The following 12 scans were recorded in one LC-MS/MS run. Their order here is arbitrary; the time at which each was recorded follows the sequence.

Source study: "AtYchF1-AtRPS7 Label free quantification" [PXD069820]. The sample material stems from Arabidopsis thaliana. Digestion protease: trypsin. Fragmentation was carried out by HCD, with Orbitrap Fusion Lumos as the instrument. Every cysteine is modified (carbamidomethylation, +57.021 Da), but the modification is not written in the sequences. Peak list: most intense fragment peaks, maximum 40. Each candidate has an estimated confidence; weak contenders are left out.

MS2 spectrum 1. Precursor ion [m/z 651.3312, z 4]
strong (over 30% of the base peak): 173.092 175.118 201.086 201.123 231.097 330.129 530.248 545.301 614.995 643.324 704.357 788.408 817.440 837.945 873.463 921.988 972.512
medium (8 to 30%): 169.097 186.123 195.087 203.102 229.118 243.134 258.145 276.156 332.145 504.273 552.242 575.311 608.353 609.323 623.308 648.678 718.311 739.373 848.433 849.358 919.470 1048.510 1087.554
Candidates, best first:
#1 AEEVTETPAVVEEEKKTEVVEEK: 99%
What each peak is: int PA at 169.097, a2 at 173.092, b2 at 201.086, int VT at 201.123, y3(2+) at 203.102, int EV at 229.118, int TE at 231.097, y2-H2O at 258.145, y2 at 276.156, b3 at 330.129, int TET at 332.145, y4 at 504.273, b5 at 530.248, y16(3+) at 614.995, y17(3+) at 648.678, y13(2+) at 788.408, y14(2+) at 837.945, y15(2+) at 873.463, y16(2+) at 921.988, y17(2+) at 972.512, y19(2+) at 1087.554
RT: 25.6 min

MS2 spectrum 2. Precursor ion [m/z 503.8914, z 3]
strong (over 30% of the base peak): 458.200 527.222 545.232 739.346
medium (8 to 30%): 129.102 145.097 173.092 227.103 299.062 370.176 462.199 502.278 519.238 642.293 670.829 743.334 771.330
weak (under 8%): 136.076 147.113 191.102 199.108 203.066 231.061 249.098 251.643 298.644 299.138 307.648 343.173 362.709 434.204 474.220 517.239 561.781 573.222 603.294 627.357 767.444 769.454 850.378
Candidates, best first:
#1 RADDSPEPSNYMK: 99%
What each peak is: y1-H2O at 129.102, imm. Y at 136.076, y1 at 147.113, int PE-CO at 199.108, int DS at 203.066, int PE at 227.103, int DD at 231.061, int PSN at 299.138, b3 at 343.173, y6(2+) at 370.176, b4 at 458.200, int PSNY at 462.199, y8-H2O(2+) at 474.220, a5 at 517.239, b5-H2O at 527.222, b5 at 545.232, y6 at 739.346, a7 at 743.334, b7 at 771.330, b8-H2O at 850.378
RT: 16.2 min

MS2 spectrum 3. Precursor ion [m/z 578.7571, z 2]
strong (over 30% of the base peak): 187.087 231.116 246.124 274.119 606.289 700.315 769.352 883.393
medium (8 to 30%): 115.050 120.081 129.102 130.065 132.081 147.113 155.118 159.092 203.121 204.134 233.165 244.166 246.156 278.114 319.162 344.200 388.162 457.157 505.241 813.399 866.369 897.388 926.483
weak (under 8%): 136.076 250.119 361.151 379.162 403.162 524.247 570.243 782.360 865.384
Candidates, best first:
#1 SWNYTWDGK: 99%
What each peak is: y1-H2O at 129.102, imm. Y at 136.076, y1 at 147.113, imm. W at 159.092, y2 at 204.134, a2 at 246.124, int NY-CO at 250.119, b2 at 274.119, int NY at 278.114, y3 at 319.162, int NYT-H2O at 361.151, int NYT at 379.162, b3 at 388.162, int TWD at 403.162, y4 at 505.241, prec-NH3(2+) at 570.243, y5 at 606.289, y6 at 769.352, y7-H2O at 865.384, y7-NH3 at 866.369, y7 at 883.393
Looks chimeric with: VMLLPEDDPK [z=2] - b2 at 231.116, y2 at 244.166, b3 at 344.200, y6 at 700.315, y7 at 813.399, y8 at 926.483
RT: 34.3 min

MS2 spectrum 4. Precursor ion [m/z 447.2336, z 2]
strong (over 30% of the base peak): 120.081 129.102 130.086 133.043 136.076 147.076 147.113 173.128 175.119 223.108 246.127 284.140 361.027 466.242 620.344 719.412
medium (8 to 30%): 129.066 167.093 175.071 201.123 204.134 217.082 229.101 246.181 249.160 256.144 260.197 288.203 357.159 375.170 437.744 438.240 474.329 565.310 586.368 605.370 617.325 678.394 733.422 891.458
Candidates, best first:
#1 CLCTLVK: 98%
What each peak is: y1-H2O at 129.102, y1-NH3 at 130.086, a1 at 133.043, y1 at 147.113, a2 at 246.127, y2 at 246.181, int LCT-H2O at 357.159, int LCT at 375.170, y5 at 620.344, y6 at 733.422
RT: 21.7 min

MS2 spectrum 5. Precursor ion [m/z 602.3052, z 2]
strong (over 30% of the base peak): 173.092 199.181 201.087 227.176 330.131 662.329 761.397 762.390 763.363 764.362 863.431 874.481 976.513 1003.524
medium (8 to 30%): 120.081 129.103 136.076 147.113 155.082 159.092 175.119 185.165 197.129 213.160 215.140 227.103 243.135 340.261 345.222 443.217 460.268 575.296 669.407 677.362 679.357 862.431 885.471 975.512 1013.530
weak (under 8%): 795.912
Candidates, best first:
#1 AEEIVSDWVR: 99%
What each peak is: imm. W at 159.092, a2 at 173.092, y1 at 175.119, int IV-CO at 185.165, b2 at 201.087, int IV at 213.160, int EI-CO at 215.140, int EI at 243.135, b3 at 330.131, b4 at 443.217, y3 at 460.268, y4 at 575.296, y5 at 662.329, y6 at 761.397, y7 at 874.481, y8 at 1003.524
RT: 39.2 min

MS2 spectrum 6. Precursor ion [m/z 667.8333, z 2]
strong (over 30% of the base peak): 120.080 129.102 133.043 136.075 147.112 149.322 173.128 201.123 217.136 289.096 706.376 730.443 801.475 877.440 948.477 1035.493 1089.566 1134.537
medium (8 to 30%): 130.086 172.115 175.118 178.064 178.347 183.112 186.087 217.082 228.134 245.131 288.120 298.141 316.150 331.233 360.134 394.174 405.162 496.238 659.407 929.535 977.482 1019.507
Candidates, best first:
#1 VTDAAGNPLDFSK: 99%
What each peak is: imm. F at 120.080, y1-H2O at 129.102, y1-NH3 at 130.086, y1 at 147.112, a2 at 173.128, b2-H2O at 183.112, b2 at 201.123, int TDA at 288.120, b3-H2O at 298.141, b3 at 316.150, y4 at 496.238, y6 at 706.376, y8 at 877.440, y9 at 948.477, y10 at 1019.507, y11 at 1134.537
RT: 33.0 min

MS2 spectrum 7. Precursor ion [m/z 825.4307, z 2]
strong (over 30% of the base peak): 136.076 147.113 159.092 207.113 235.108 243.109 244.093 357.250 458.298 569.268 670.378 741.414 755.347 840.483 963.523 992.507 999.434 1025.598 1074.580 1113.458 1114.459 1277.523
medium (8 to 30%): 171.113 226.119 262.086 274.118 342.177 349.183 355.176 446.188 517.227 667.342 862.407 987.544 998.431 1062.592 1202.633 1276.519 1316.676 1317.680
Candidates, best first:
#1 YAVNGASFVAPDTPLK: 99%
What each peak is: imm. Y at 136.076, y1 at 147.113, a2 at 207.113, b2 at 235.108, int NGA at 243.109, int AVNG at 342.177, y3 at 357.250, y4 at 458.298, y6 at 670.378, y7 at 741.414, y8 at 840.483, y9 at 987.544, y10 at 1074.580, y12 at 1202.633, y13 at 1316.676, y13 isotope at 1317.680
RT: 44.1 min

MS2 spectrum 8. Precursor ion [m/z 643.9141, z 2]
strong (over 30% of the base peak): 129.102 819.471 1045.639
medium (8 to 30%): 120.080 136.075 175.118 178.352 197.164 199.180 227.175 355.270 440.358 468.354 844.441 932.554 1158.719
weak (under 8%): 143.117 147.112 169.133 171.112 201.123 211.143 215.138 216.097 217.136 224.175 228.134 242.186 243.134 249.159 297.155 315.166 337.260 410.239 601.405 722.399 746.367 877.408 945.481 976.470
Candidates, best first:
#1 KLLLPLVSTFR: 99%
What each peak is: imm. F at 120.080, y1 at 175.118, int LL-CO at 199.180, int LP at 211.143, b2-H2O at 224.175, int LL at 227.175, b2 at 242.186, b3-H2O at 337.260, b3 at 355.270, y7(2+) at 410.239, a4 at 440.358, b4 at 468.354, y7 at 819.471, y8 at 932.554, y9 at 1045.639, y10 at 1158.719
RT: 50.7 min

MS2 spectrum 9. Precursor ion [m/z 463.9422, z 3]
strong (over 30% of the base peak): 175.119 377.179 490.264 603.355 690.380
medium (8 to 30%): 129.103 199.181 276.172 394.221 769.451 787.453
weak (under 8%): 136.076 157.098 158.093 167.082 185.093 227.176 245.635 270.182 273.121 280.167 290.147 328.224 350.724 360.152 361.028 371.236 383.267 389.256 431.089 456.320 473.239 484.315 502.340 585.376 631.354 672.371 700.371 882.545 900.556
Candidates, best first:
#1 FKLITPSILSDR: 98%
What each peak is: int PS-CO at 157.098, y1-NH3 at 158.093, int PS-H2O at 167.082, y1 at 175.119, int PS at 185.093, int LI-CO at 199.181, int LI at 227.176, y4(2+) at 245.635, y2-NH3 at 273.121, b2 at 276.172, y2 at 290.147, int LIT at 328.224, b6(2+) at 350.724, y3-NH3 at 360.152, y3 at 377.179, b3 at 389.256, y7(2+) at 394.221, int KLIT at 456.320, y4-NH3 at 473.239, y4 at 490.264, b4 at 502.340, b5-H2O at 585.376, y6-H2O at 672.371, y6 at 690.380, b8-H2O at 882.545, b8 at 900.556
RT: 46.2 min

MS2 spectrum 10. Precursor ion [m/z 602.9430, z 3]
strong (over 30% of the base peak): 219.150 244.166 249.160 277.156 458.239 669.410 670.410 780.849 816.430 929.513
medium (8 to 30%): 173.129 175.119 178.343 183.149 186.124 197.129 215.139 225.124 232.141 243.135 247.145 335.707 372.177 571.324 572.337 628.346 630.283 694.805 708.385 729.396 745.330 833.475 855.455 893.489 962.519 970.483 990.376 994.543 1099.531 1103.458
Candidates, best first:
#1 FVATECEDFHLPEGR: 99%
What each peak is: y1 at 175.119, a2 at 219.150, y2 at 232.141, b2 at 247.145, y4 at 458.239, y5 at 571.324, y10(2+) at 630.283, y11(2+) at 694.805, y6 at 708.385, y12(2+) at 745.330, y13(2+) at 780.849, y7 at 855.455, y8 at 970.483, y9 at 1099.531
RT: 36.2 min

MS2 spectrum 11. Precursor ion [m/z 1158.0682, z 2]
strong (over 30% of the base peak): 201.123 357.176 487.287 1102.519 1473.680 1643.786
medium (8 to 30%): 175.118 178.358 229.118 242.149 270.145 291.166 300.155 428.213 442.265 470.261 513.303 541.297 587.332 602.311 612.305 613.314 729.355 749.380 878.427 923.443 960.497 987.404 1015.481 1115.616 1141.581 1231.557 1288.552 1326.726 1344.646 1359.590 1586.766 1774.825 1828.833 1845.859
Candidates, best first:
#1 DIAGIAMGIEIESHEFDPVGSK: 99%
What each peak is: a2 at 201.123, b2 at 229.118, int IAG at 242.149, y3 at 291.166, b3 at 300.155, b4 at 357.176, a5 at 442.265, b5 at 470.261, y5 at 487.287, a6 at 513.303, b6 at 541.297, y6 at 602.311, b8 at 729.355, y7 at 749.380, y8 at 878.427, y17(2+) at 923.443, y9 at 1015.481, y10 at 1102.519, y11 at 1231.557, y12 at 1344.646, y13 at 1473.680, y14 at 1586.766, y15 at 1643.786, y16 at 1774.825, b17 at 1828.833, y17 at 1845.859
RT: 59.2 min

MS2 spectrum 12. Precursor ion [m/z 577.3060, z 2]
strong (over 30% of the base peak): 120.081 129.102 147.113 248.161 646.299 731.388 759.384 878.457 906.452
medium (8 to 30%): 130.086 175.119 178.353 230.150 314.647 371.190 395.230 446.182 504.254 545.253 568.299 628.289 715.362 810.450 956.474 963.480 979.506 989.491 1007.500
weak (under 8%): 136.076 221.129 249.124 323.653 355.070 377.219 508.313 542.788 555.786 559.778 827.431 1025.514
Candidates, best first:
#1 RCEVTLFTK: 99%
What each peak is: imm. F at 120.081, y1-H2O at 129.102, y1-NH3 at 130.086, y1 at 147.113, int FT-CO at 221.129, y2-H2O at 230.150, y2 at 248.161, int FT at 249.124, b5-H2O(2+) at 314.647, b5(2+) at 323.653, b6-H2O(2+) at 371.190, y3-H2O at 377.219, y3 at 395.230, b3 at 446.182, b8(2+) at 504.254, y4 at 508.313, b4 at 545.253, prec-H2O(2+) at 568.299, b5-H2O at 628.289, b5 at 646.299, a6 at 731.388, b6 at 759.384, a7 at 878.457, b7 at 906.452, a8 at 979.506, b8-H2O at 989.491, b8 at 1007.500
RT: 21.6 min